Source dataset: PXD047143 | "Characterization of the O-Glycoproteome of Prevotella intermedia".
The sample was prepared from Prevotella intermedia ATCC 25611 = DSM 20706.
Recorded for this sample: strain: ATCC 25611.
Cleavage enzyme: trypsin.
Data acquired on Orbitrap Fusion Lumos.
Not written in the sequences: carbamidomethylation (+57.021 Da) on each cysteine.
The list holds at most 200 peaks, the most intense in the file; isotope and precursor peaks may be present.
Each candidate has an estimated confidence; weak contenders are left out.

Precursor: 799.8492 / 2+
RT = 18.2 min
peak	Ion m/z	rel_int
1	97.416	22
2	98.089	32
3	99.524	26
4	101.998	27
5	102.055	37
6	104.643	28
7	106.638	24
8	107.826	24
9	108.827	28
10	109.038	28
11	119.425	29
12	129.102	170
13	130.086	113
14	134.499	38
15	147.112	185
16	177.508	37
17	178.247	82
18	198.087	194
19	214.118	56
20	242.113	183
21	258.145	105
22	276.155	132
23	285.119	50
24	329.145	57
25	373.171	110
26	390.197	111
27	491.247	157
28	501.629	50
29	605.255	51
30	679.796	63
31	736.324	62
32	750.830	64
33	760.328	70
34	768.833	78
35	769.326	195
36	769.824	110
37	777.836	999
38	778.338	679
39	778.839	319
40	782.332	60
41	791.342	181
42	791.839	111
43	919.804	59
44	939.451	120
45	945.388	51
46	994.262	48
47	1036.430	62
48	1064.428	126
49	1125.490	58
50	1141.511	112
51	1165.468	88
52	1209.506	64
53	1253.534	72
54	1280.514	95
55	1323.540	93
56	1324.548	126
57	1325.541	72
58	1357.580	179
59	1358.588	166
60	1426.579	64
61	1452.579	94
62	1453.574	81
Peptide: [+26.0157]-TNSESDREYTNEK (confidence 0.80)
Precursor neutral mass: 1597.684 Da
Annotated peaks: immonium E (102.055); y1-H2O (129.102); y1-NH3 (130.086); y1 (147.112); a2 (214.118); b2 (242.113); y2-H2O (258.145); y2 (276.155); b3 (329.145); y3-NH3 (373.171); y3 (390.197); y4 (491.247); b10 2+ (605.255); y12 2+ (736.324); prec-NH3 2+ (791.342); prec-NH3 2+ isotope (791.839); y7 (939.451); b8 (945.388); y9 (1141.511); b10 (1209.506); y10-NH3 (1253.534); b11 (1323.540); b11 isotope (1324.548); b11 2nd isotope (1325.541); y11 (1357.580); y11 isotope (1358.588); b12 (1452.579); b12 isotope (1453.574)